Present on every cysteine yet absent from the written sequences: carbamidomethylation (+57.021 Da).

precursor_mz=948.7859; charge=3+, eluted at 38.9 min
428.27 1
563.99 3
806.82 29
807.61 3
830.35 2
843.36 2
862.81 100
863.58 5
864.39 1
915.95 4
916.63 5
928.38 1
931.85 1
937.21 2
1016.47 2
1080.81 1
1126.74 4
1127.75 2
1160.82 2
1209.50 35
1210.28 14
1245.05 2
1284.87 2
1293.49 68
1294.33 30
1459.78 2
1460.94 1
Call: VCPAPCEGSCTLAISDPAVSIKNIER [fairly high, 90%]
Molecular formula: C118H198N34O41S3
Precursor mass error: -9.0 ppm
Backbone bonds with an ion: 6 of 25
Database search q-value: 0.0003
Organism: Bacillus subtilis
Observed mass: 2843.336 Da
Order not shown by the fragments: P5-E7, G8-D16, P17-R26
Fragment matches:
ion	m/z
y24³⁺	862.81
y24²⁺	1293.49
y22²⁺	1209.50
y22³⁺	806.82
y10	1126.74
y25³⁺	915.95
y10²⁺	563.99
y19²⁺	1016.47
a8	843.36
y23²⁺	1245.05
y10 iso1	1127.75
b4	428.27

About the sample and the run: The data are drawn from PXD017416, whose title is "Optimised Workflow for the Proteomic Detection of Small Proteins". The sample originates from Bacillus subtilis subsp. subtilis str. 168. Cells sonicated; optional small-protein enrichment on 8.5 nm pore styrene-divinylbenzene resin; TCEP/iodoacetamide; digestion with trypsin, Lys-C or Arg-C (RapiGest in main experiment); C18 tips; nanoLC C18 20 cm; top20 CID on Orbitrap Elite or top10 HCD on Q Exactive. Protease: trypsin. Fragmentation | CID. Expect fragment mass errors of up to 0.5 m/z.